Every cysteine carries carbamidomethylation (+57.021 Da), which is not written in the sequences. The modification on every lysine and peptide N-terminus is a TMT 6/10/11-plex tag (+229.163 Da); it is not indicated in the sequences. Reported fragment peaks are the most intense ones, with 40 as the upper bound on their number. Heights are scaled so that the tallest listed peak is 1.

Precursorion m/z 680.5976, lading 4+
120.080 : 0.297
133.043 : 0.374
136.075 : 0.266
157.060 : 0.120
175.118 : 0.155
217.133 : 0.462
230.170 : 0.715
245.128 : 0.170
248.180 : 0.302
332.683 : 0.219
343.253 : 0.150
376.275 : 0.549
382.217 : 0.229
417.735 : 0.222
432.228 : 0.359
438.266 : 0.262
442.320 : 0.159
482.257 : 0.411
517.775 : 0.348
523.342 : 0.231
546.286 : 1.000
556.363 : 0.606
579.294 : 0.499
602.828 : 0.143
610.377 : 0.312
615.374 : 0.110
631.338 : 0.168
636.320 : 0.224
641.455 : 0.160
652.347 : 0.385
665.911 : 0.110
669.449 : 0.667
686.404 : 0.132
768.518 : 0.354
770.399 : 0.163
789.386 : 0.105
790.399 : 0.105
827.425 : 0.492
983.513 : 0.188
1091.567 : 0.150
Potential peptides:
1. AHPEVAEAGIGCPFAGVGCSFK	secure
Precursor error: -1.9 ppm
Explained intensity: 59%
Bond coverage: 15 of 21
Organism: Homo sapiens
Observed mass: 2718.361 Da
Labelled peaks:
120.080 : 0.297 [imm F]
133.043 : 0.374 [imm C(cam)]
136.075 : 0.266 [unknown]
157.060 : 0.120 [unknown]
175.118 : 0.155 [unknown]
217.133 : 0.462 [int(PF-28)]
230.170 : 0.715 [intact tag]
245.128 : 0.170 [int(PF)]
248.180 : 0.302 [unknown]
332.683 : 0.219 [b4(2+)]
343.253 : 0.150 [unknown]
376.275 : 0.549 [y1]
382.217 : 0.229 [b5(2+)]
417.735 : 0.222 [b6(2+)]
432.228 : 0.359 [unknown]
438.266 : 0.262 [b2]
442.320 : 0.159 [unknown]
482.257 : 0.411 [b7(2+)]
517.775 : 0.348 [b8(2+)]
523.342 : 0.231 [y2]
546.286 : 1.000 [b9(2+)]
556.363 : 0.606 [unknown]
579.294 : 0.499 [unknown]
602.828 : 0.143 [b10(2+)]
610.377 : 0.312 [y3]
615.374 : 0.110 [unknown]
631.338 : 0.168 [b11(2+)]
636.320 : 0.224 [unknown]
641.455 : 0.160 [unknown]
652.347 : 0.385 [unknown]
665.911 : 0.110 [unknown]
669.449 : 0.667 [unknown]
686.404 : 0.132 [unknown]
768.518 : 0.354 [unknown]
770.399 : 0.163 [y4]
789.386 : 0.105 [unknown]
790.399 : 0.105 [unknown]
827.425 : 0.492 [y5]
983.513 : 0.188 [y7]
1091.567 : 0.150 [b9]

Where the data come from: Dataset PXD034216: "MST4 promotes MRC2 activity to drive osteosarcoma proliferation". Species of origin: Homo sapiens. Experimental condition: strain: SaOS-2; material: osteosarcoma cells; tmt mix: MST4 overexpression and empty vector control, three replicates each. Proteolytic enzyme: trypsin. Instrument used: Orbitrap Fusion. Fragmentation used: HCD.